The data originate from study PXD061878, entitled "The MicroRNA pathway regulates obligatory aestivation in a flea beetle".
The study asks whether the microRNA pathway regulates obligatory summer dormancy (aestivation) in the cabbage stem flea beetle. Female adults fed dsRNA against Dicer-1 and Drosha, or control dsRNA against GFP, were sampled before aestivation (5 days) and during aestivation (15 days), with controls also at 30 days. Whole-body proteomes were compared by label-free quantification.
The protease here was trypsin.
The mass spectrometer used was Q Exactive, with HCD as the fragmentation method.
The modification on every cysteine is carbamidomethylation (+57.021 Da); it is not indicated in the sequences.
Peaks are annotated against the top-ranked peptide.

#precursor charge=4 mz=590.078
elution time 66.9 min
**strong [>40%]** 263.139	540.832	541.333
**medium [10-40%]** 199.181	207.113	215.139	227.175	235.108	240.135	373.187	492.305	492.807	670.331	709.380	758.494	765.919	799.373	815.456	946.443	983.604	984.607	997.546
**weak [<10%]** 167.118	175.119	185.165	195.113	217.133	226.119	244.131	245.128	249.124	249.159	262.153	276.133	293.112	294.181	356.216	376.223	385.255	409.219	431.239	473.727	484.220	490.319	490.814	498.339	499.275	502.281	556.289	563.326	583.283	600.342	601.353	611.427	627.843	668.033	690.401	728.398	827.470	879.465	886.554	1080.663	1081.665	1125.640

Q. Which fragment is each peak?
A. 199.181: a2; 227.175: b2; 294.181: y2; 356.216: b3; 373.187: PFQ internal; 376.223: VLY internal; 431.239: y3; 499.275: y9^2; 502.281: y4; 563.326: y10^2; 600.342: b5; 601.353: y5; 627.843: y11^2; 668.033: y17^3; 709.380: y12^2; 728.398: b6; 765.919: y13^2; 815.456: y14^2; 827.470: b7; 879.465: y15^2; 997.546: y9; 1125.640: y10

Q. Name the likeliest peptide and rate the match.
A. LIEPFQVLYEKPGELVAHFK
How sure: 99%

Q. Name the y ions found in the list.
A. y2, y3, y4, y5, y9, y10, y11, y12, y13, y14, y15 and y17.

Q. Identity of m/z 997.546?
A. Peak m/z 997.546 -> y9: the last 9 residues (PGELVAHFK), charge 1+.

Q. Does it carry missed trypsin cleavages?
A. Missed sites: 0.

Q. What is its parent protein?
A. Peptidase M24 domain-containing protein (PSYICH_LOCUS6878, A0A9P0GDS9), residues 300 to 319.